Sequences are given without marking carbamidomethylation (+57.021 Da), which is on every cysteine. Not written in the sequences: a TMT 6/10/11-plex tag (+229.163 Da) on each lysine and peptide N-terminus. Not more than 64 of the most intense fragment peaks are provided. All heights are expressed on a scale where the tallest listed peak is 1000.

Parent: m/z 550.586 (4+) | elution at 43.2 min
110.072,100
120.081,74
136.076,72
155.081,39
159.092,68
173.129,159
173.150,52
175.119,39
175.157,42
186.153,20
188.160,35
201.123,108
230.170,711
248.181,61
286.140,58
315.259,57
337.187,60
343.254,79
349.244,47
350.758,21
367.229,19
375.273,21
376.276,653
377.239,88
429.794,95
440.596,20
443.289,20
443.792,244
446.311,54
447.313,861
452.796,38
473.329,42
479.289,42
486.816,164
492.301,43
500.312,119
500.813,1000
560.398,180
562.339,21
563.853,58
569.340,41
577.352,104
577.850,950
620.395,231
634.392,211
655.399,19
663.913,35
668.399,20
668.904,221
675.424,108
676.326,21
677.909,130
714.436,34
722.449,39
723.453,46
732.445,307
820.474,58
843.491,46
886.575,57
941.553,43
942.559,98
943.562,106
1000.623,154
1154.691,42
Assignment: IKGENPGLSIGDIAK
ID confidence: very strong
PTMs: only the fixed ones
Molecular formula: C90[13C]12H174N21[15N]3O28
Calculated monoisotopic mass: 2198.3243 Da
Backbone bonds with an ion: 12 of 14
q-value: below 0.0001
Species: Danio rerio
Neutral mass: 2198.315 Da
Residues the ladder does not order: G3-E4, P6-G7
Peak labels: int(PG) (155.081) | int(LS-CO) (173.129) | int(LS) (201.123) | whole tag (230.170) | int(IGD) (286.140) | a1 (315.259) | b1 (343.254) | b2 2+ (350.758) | y1 (376.276) | b4 2+ (443.792) | y2 (447.313) | b5-NH3 2+ (492.301) | b5 2+ (500.813) | y3 (560.398) | b7-NH3 2+ (569.340) | b7 2+ (577.850) | b8 2+ (634.392) | b9-H2O 2+ (668.904) | y4 (675.424) | b9 2+ (677.909) | y5-H2O (714.436) | y5 (732.445) | b12 2+ (820.474) | b4 (886.575) | b5 (1000.623) | b7 (1154.691)

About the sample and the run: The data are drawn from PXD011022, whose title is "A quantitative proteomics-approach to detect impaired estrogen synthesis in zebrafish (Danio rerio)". The sample analysed here came from Danio rerio. Conditions of this sample: material: testis; time: 21 days exposure. Peptides were produced with trypsin as the protease. Tandem mass spectra were obtained on Q Exactive.